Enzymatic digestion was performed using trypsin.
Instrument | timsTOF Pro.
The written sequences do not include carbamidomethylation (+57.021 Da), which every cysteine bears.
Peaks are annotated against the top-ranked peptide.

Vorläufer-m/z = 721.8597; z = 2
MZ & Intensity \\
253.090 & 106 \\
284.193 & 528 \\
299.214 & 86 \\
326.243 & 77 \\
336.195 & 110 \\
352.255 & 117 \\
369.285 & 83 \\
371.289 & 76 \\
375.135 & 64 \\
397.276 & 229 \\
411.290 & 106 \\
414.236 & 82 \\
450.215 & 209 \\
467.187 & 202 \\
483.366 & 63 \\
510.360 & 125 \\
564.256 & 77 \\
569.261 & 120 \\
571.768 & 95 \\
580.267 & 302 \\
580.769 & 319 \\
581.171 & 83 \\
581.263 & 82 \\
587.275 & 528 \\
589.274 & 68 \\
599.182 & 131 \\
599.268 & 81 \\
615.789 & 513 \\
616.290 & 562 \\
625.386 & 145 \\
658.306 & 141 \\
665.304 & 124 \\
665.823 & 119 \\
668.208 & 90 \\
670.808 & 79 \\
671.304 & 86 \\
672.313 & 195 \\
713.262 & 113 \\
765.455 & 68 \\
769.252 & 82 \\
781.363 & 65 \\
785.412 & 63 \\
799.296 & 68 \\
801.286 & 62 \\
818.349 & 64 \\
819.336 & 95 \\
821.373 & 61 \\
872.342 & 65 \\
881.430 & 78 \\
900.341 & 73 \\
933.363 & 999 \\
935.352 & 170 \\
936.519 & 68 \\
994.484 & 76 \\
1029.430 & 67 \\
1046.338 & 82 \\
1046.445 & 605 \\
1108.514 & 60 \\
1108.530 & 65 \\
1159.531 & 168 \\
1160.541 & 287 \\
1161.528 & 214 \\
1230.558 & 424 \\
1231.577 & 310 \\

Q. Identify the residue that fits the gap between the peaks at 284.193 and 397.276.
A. It works out to 113.083, which fits leucine or isoleucine (L/I) (residue mass 113.084).

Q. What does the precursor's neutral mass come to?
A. Mass (neutral) 1441.705 Da, computed as (m/z − 1.00728) × 2.

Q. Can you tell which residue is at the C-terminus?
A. K (lysine).

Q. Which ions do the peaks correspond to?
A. y4 at 450.215, y5 +H at 587.275, y6 +A at 658.306, y7 +C at 818.349, y8 +D at 933.363, y8++ at 467.187, y9 +L at 1046.445, y10 +L at 1159.531, y10++ at 580.267, y11 +A at 1230.558, y11++ at 615.789, b3 +LVA at 284.193, b4 +L at 397.276, b5 +L at 510.360, b6 +D at 625.386, b7 +C at 785.412, b10 +AHD at 1108.530, y5-H2O at 569.261, y9-NH3 at 1029.430, b11-H2O++ at 589.274, a4 at 369.285, int. HD at 253.090, y10++ isotope at 580.769, y11++ isotope at 616.290

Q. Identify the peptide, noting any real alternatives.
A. {"LVALLDCAHDSTK": "99%"}

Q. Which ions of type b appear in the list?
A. b3, b4, b5, b6, b7 and b10.

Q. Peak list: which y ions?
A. y4, y5, y6, y7, y8, y9, y10 and y11.

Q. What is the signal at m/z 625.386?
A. For m/z 625.386, the assignment is b6: the first 6 residues (LVALLD), charge 1+.

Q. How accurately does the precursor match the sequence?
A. theoretical_mz=721.8690; error=-12.9 ppm.